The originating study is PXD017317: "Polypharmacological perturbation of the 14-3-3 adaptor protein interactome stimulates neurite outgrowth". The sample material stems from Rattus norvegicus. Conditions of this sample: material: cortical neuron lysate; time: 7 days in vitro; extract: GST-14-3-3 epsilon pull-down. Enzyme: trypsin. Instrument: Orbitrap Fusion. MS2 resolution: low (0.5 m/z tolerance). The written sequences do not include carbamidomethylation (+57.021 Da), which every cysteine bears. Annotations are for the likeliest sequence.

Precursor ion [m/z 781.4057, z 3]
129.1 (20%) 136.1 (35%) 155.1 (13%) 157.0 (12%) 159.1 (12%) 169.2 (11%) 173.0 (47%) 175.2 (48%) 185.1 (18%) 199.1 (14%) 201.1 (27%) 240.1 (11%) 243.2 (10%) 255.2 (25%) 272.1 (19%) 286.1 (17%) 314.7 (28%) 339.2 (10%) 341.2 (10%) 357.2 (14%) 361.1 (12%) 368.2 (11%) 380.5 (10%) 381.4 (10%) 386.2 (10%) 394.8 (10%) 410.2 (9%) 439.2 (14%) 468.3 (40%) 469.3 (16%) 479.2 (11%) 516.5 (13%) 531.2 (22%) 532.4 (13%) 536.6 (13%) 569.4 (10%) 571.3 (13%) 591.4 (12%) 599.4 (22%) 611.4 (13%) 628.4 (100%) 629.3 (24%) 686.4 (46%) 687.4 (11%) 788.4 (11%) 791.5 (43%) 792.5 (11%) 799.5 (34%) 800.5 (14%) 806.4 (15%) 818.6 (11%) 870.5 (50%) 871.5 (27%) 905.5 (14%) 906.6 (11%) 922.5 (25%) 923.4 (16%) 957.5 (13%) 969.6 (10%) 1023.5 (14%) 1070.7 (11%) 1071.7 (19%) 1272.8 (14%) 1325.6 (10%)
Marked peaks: 175.2 (y1+ +R) | 272.1 (y2+ +P) | 468.3 (y4+ +PV) | 599.4 (y5+ +M) | 686.4 (y6+ +S) | 799.5 (y7+ +L) | 870.5 (y8+ +A) | 969.6 (y9+ +V) | 1070.7 (y10+ +T) | 1071.7 (y21++) | 201.1 (b2+ +SL) | 571.3 (b6+) | 286.1 (b6++) | 957.5 (b10+) | 255.2 (y2-NH3+) | 173.0 (a2+) | 1272.8 (y12+ or b13+) | 469.3 (y4+ iso1) | 800.5 (y7+ iso1) | 871.5 (y8+ iso1)
Suggested sequence: SLGGKQPSDSISDTVALSMPVPR [0.99]
Modifications: none; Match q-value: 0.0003; Order not shown by the fragments: S1-L2, G3-Q6, P7-S10, I11-D13, P20-V21